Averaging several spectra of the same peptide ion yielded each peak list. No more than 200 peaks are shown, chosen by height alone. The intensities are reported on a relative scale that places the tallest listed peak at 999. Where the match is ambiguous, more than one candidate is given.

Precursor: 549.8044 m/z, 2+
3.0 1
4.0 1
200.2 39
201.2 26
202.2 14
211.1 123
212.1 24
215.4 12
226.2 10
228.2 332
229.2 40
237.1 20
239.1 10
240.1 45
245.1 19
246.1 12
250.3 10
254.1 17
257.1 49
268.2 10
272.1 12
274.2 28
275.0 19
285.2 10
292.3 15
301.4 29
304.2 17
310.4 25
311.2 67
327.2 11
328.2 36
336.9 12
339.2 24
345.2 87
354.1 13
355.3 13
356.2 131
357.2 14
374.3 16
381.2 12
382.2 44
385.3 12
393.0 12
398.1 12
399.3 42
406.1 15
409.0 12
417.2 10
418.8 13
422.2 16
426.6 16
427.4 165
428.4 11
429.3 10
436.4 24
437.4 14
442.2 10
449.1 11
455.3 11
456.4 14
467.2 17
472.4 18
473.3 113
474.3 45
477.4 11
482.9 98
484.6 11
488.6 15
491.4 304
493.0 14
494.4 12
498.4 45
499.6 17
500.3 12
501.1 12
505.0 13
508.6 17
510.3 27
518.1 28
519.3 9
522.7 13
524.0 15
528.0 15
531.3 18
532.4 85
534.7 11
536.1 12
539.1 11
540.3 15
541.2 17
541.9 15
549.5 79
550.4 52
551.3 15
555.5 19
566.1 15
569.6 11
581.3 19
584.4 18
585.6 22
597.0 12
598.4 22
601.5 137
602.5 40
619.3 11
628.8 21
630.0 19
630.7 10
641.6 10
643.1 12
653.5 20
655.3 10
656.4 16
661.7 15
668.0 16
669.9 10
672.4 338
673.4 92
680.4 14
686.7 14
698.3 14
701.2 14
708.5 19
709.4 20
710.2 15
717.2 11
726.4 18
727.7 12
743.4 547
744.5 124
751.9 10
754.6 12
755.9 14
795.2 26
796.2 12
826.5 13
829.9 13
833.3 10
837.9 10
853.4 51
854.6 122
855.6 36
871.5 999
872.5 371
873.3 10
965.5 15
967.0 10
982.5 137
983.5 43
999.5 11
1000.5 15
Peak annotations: 274.2 y2 | 345.2 y3 | 473.3 y4 | 601.5 y5 | 301.4 y5(2+) | 672.4 y6 | 743.4 y7 | 871.5 y8 | 436.4 y8(2+) | 228.2 b2 | 356.2 b3 | 427.4 b4 | 498.4 b5 | 854.6 y8-NH3 | 982.5 y9-NH3 | 211.1 b2-NH3 | 339.2 b3-NH3 | 200.2 a2 | 399.3 a4 | 598.4 a6 | 357.2 b3 M+1 | 428.4 b4 M+1 | 474.3 y4 M+1 | 602.5 y5 M+1 | 673.4 y6 M+1 | 744.5 y7 M+1 | 855.6 y8-NH3 M+1 | 872.5 y8 M+1 | 983.5 y9-NH3 M+1
Best hit: VQQAAQQAVR - very high
Chemical formula: C45H79N17O15
From protein: Penicillin-binding protein 1A (mrcA, P02918)
Organism: Escherichia coli

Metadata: Material from Escherichia coli was analysed. Fragmentation technique: HCD. Fragment masses are of low resolution, good to about 0.5 m/z.